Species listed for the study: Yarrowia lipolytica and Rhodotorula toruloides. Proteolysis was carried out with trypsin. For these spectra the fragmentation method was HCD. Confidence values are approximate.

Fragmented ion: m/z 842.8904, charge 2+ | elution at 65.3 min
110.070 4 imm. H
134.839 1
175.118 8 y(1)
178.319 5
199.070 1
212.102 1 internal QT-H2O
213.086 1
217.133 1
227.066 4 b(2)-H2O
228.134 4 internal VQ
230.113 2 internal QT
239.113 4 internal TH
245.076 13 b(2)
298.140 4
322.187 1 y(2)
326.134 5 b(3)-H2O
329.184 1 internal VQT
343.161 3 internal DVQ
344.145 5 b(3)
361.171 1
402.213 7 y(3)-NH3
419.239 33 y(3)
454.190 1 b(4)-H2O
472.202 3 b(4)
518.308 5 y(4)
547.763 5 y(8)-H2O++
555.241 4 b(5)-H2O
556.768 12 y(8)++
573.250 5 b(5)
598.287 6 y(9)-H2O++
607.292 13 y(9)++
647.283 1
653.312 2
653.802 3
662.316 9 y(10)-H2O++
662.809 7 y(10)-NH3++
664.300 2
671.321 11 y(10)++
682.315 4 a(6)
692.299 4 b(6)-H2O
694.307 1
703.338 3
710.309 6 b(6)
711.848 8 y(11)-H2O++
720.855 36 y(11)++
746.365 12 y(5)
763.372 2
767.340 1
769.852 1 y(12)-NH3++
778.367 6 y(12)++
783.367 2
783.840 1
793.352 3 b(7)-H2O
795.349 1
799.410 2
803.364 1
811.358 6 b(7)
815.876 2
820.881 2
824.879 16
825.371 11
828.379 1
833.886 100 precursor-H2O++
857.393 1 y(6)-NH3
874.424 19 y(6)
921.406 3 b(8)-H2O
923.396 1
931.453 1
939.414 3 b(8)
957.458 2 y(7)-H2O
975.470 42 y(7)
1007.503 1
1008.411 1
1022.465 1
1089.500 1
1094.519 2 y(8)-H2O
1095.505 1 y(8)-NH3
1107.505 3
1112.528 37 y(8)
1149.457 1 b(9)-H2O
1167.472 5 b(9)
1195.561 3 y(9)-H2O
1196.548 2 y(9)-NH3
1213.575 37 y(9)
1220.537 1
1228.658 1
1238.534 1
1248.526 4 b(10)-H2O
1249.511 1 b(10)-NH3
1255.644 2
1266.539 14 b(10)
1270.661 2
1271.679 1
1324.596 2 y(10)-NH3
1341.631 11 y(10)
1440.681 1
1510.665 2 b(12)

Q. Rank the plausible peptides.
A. EDVQTHTQC(+125.05)VPFR - confident

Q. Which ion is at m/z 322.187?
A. m/z 322.187 = y(2); the last 2 residues (FR), charge 1+.

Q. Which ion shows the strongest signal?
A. Ion: precursor-H2O++. m/z: 833.886. Corresponds to the whole peptide after loss of water.

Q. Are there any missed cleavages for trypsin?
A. It has none.

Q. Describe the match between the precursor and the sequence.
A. The m/z calculates to 842.8910, so the error is -0.7 ppm.